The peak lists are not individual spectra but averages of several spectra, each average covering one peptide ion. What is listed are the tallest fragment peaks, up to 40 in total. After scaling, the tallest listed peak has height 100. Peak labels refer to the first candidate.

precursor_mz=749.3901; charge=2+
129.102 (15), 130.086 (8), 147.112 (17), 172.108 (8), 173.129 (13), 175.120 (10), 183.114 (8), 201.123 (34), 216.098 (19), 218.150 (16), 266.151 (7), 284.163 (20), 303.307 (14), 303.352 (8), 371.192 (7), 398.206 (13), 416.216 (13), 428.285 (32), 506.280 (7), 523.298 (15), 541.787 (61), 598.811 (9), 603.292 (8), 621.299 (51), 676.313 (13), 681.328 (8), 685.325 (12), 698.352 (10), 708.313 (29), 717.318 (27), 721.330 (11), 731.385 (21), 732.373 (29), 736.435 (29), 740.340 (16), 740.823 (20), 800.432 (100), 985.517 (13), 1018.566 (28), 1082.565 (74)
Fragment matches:
m/z 147.112: y1
m/z 218.150: y2
m/z 428.285: y4
m/z 800.432: y7
m/z 985.517: y9
m/z 1082.565: y10
m/z 541.787: y10++
m/z 598.811: y11++
m/z 201.123: b2
m/z 416.216: b4
m/z 698.352: b7
m/z 129.102: y1-H2O
m/z 130.086: y1-NH3
m/z 736.435: y7-CH4SO
m/z 1018.566: y10-CH4SO
m/z 183.114: b2-H2O
m/z 284.163: b3-H2O
m/z 398.206: b4-H2O
m/z 681.328: b7-NH3
m/z 173.129: a2
m/z 216.098: int TN
Suggested sequence: VTTNPGQPM[Oxidation]QPIAK
Confidence: confident, 99%
Share of listed intensity explained: 63%; Organism: Escherichia coli; Order not shown by the fragments: V1-T2, G6-Q7, P8-Q10, P11-I12

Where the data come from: Sample species: Escherichia coli. Fragmentation type: HCD.